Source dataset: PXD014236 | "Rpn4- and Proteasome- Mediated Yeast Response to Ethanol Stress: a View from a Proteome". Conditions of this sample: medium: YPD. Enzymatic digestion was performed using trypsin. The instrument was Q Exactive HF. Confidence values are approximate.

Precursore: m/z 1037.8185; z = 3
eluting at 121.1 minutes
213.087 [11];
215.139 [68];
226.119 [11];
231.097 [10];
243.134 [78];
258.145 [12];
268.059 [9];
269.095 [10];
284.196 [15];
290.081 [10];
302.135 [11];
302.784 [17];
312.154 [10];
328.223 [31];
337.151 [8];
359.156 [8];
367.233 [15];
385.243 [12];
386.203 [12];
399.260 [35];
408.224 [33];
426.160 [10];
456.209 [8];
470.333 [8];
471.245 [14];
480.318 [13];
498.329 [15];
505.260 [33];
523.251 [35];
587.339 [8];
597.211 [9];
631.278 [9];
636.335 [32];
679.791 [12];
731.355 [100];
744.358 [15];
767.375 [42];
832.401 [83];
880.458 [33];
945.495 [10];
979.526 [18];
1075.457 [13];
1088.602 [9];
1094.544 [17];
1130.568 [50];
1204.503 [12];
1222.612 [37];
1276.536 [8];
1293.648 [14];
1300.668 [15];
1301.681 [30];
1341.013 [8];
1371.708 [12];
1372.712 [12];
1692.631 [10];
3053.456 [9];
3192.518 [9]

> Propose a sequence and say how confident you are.
IEVEC(+57.02)LSEDEATEAIEAGADVIMLDNFK (near certain, 99%)

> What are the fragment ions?
215.139: a2
243.134: b2
302.135: int(EAT)
408.224: y3
471.245: b4
523.251: y4
631.278: b5
636.335: y5
744.358: b6
767.375: y6
880.458: y7
979.526: y8
1075.457: b9
1204.503: b10
1222.612: y11
1293.648: y12

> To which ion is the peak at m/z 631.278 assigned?
Ion: b5. m/z: 631.278. Corresponds to the first 5 residues (IEVEC), charge 1+.

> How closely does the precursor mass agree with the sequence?
The theoretical m/z is 1037.8177, which gives an error of +0.8 ppm.